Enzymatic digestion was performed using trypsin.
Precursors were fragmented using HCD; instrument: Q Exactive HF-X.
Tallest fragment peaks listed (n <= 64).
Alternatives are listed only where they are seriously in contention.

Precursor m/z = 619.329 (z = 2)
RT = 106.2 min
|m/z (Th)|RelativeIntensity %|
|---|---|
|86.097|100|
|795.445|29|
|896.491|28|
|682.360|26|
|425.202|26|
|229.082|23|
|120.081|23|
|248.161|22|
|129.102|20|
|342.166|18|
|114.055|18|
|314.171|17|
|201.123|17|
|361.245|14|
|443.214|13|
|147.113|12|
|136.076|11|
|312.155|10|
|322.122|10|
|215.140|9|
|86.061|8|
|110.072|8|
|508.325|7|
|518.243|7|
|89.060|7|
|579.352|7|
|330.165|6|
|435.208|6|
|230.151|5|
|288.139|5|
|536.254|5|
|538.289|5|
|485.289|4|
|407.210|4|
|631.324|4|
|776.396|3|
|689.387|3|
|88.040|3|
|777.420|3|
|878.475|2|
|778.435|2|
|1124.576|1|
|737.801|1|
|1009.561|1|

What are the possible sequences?
[Acetyl]-ADLTLCAFLTK
Confidence: 99%

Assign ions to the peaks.
86.097 [imm. L/I] | 795.445 [y7] | 896.491 [y8] | 682.360 [y6] | 425.202 [b4-H2O] | 229.082 [b2] | 120.081 [imm. F] | 248.161 [y2] | 129.102 [y1-H2O] | 342.166 [b3] | 114.055 [b1] | 314.171 [a3] | 361.245 [y3] | 443.214 [b4] | 147.113 [y1] | 312.155 [int DLT-H2O] | 322.122 [int CAF] | 215.140 [int LT] | 86.061 [a1] | 579.352 [y5] | 330.165 [int DLT] | 435.208 [int LCAF] | 230.151 [y2-H2O] | 288.139 [int LCA] | 538.289 [b5-H2O] | 88.040 [imm. D] | 878.475 [y8-H2O]

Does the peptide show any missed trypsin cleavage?
None were missed.

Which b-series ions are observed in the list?
b1, b2, b3 and b4.

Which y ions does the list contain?
y1, y2, y3, y5, y6, y7 and y8.